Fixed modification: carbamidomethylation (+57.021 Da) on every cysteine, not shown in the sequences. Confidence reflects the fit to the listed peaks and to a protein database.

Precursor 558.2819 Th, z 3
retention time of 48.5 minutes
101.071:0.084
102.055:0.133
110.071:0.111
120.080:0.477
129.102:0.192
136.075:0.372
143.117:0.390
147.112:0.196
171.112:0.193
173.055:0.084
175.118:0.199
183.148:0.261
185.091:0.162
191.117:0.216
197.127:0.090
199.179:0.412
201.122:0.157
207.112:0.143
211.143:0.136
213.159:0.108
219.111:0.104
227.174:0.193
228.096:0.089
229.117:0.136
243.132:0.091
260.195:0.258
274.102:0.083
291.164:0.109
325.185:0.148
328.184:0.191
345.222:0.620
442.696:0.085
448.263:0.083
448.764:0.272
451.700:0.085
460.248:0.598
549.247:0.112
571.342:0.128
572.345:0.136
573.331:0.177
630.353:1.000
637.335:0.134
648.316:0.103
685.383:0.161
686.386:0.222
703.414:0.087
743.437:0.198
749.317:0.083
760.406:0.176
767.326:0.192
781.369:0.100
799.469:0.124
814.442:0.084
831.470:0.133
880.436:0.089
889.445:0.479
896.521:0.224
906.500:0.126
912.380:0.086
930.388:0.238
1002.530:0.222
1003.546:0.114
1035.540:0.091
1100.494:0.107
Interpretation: DGTLNHEYLGIDGLR
ID confidence: 0.99
Modified residues: none | Explained intensity: 36% | Cleavages seen: 10 of 14 | Cleavage: one end was not made by the enzyme
Ions assigned:
101.071:0.084 none
102.055:0.133 imm(E)
110.071:0.111 imm(H)
120.080:0.477 none
129.102:0.192 none
136.075:0.372 imm(Y)
143.117:0.390 none
147.112:0.196 none
171.112:0.193 none
173.055:0.084 b2
175.118:0.199 y1
183.148:0.261 none
185.091:0.162 none
191.117:0.216 none
197.127:0.090 none
199.179:0.412 none
201.122:0.157 none
207.112:0.143 none
211.143:0.136 none
213.159:0.108 none
219.111:0.104 none
227.174:0.193 none
228.096:0.089 none
229.117:0.136 none
243.132:0.091 none
260.195:0.258 none
274.102:0.083 b3
291.164:0.109 none
325.185:0.148 none
328.184:0.191 none
345.222:0.620 y3
442.696:0.085 none
448.263:0.083 none
448.764:0.272 none
451.700:0.085 none
460.248:0.598 y4
549.247:0.112 none
571.342:0.128 none
572.345:0.136 none
573.331:0.177 y5
630.353:1.000 y6
637.335:0.134 none
648.316:0.103 none
685.383:0.161 none
686.386:0.222 none
703.414:0.087 none
743.437:0.198 y7
749.317:0.083 b7-H2O
760.406:0.176 none
767.326:0.192 b7
781.369:0.100 none
799.469:0.124 none
814.442:0.084 none
831.470:0.133 none
880.436:0.089 none
889.445:0.479 none
896.521:0.224 none
906.500:0.126 y8
912.380:0.086 b8-H2O
930.388:0.238 b8
1002.530:0.222 none
1003.546:0.114 none
1035.540:0.091 y9
1100.494:0.107 b10

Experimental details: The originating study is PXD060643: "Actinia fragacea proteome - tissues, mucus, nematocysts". Taxon: Actinia fragacea. SDT lysis with sonication (tissues homogenised), FASP with trypsin digestion, C18 desalting; nano-LC-MS/MS on PepMap C18 column, Q Exactive HF, positive mode, data-dependent top-15 acquisition. Protein digestion was performed with trypsin. The instrument in this experiment was Q Exactive HF.